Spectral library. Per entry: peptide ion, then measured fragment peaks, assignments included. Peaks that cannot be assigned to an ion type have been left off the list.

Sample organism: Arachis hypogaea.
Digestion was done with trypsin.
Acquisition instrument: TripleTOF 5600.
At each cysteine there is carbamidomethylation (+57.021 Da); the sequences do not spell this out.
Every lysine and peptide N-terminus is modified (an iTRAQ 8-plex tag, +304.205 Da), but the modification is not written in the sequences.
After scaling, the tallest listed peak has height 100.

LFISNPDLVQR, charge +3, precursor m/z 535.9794
```text
175.119,49 [y1]
286.153,29 [y2-NH3]
303.178,26 [y2]
305.211,57 [cleaved tag]
390.300,25 [a1]
402.252,17 [y3]
418.294,100 [b1]
515.328,23 [y4]
565.354,49 [b2]
613.335,17 [y5-NH3]
630.347,36 [y5]
727.404,51 [y6]
747.469,31 [b4-H2O]
928.471,20 [y8]
```
Certainty: almost certain, 99%

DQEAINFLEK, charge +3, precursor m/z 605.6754
```text
102.055,9 [imm(E)]
305.214,21 [cleaved tag]
375.204,4 [INF internal]
420.240,100 [b1]
451.317,98 [y1]
520.308,12 [a2]
548.301,83 [b2]
562.352,19 [y2-H2O]
580.363,62 [y2]
649.345,18 [a3]
677.340,13 [b3]
693.446,37 [y3]
720.379,15 [a4]
730.375,4 [b4-H2O]
748.378,13 [b4]
840.513,7 [y4]
843.460,5 [b5-H2O]
861.466,38 [b5]
975.503,54 [b6]
1094.582,5 [a7]
1122.574,10 [b7]
```
Certainty: almost certain, 99%

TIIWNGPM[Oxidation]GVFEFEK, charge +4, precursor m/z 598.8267
```text
102.056,12 [imm(E)]
159.092,40 [imm(W)]
302.116,15 [GPM[Oxidation] internal]
305.213,12 [cleaved tag]
406.254,25 [b1]
451.315,100 [y1]
491.355,12 [a2]
501.336,27 [b2-H2O]
519.348,97 [b2]
562.359,16 [y2-H2O]
580.364,43 [y2]
632.432,64 [b3]
727.432,27 [y3]
818.510,14 [b4]
932.567,22 [b5]
971.550,12 [b6-H2O]
1003.528,10 [y5]
```
Certainty: almost certain, 99%

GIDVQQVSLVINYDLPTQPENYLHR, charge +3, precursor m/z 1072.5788
```text
110.074,10 [imm(H)]
136.077,12 [imm(Y)]
295.157,9 [y2-NH3]
300.190,12 [VSL internal]
312.191,10 [LPT internal]
341.145,14 [PEN internal]
362.232,15 [b1]
393.142,17 [NYD internal]
475.320,27 [b2]
590.347,100 [b3]
689.415,10 [b4]
702.371,13 [y5]
817.467,44 [b5]
911.440,10 [y7-NH3]
928.442,38 [y15-NH3^2+]
928.468,57 [y7]
928.501,57 [b6-NH3]
945.523,32 [b6]
1039.496,10 [y8-NH3]
1044.616,24 [b7]
1056.533,11 [y8]
1113.612,36 [b8-H2O]
1131.639,15 [b8]
1157.565,17 [y9]
1226.697,23 [b9-H2O]
1237.583,11 [y10-NH3]
1244.705,18 [b9]
1254.610,99 [y10]
1343.786,9 [b10]
1367.727,23 [y11]
1482.722,18 [y12]
```
Certainty: almost certain, 99%